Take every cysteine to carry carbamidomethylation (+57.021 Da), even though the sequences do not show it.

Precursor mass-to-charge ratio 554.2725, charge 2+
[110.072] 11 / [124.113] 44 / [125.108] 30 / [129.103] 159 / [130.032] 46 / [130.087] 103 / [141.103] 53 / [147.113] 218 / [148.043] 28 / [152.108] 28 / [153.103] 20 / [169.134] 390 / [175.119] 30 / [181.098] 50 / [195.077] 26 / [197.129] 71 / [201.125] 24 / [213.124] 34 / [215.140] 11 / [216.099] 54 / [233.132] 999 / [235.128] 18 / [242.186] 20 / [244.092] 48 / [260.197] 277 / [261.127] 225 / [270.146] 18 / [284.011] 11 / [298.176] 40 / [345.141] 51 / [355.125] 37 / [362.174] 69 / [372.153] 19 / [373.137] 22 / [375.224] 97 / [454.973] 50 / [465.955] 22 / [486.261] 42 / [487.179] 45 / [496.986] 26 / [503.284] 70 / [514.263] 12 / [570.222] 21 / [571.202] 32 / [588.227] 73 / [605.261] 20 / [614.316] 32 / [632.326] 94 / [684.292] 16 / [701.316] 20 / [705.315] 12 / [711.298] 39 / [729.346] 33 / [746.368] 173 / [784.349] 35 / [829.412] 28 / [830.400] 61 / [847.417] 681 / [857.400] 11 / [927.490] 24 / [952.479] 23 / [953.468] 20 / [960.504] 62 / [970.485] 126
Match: M[Oxidation]ITNEQDLK [confident, 99%]
Molecular formula: C45H78N12O18S; Monoisotopic mass: 1106.5278 Da; Precursor mass error: +2.4 ppm; Cleavages seen: 8 of 8; Taxon: Homo sapiens; Measured neutral mass: 1106.530 Da; Residues whose order the peaks leave open: none
Annotated peaks:
147.113: y1 +K
260.197: y2 +L
375.224: y3 +D
503.284: y4 +Q
632.326: y5 +E
746.368: y6 +N
847.417: y7 +T
960.504: y8 +I
261.127: b2 +M[Oxidation]I
362.174: b3 +T
605.261: b5 +NE
129.103: y1-H2O
130.087: y1-NH3
242.186: y2-H2O
486.261: y4-NH3
614.316: y5-H2O
729.346: y6-NH3
829.412: y7-H2O
197.129: b2-CH4SO
298.176: b3-CH4SO
784.349: b7-CH4SO
233.132: a2
215.140: internal-IT
216.099: internal-TN
244.092: internal-NE
345.141: internal-TNE
355.125: internal-EQD-H2O
372.153: internal-NEQ
373.137: internal-EQD
487.179: internal-NEQD

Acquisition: The sample is from Homo sapiens. Method study testing whether an ultra-tolerant (±500 Da) Sequest database search can assign the many unmatched MS/MS spectra in shotgun proteomics as peptides carrying known or unknown modifications. A deep HEK293T cell proteome dataset, fractionated into 12 fractions each acquired twice, served as test data. Conditions of this sample: strain: HEK293T; material: cells; method: Q Exactive, data-dependent MS/MS. Protease for the digest: trypsin. Method used for fragmentation: HCD.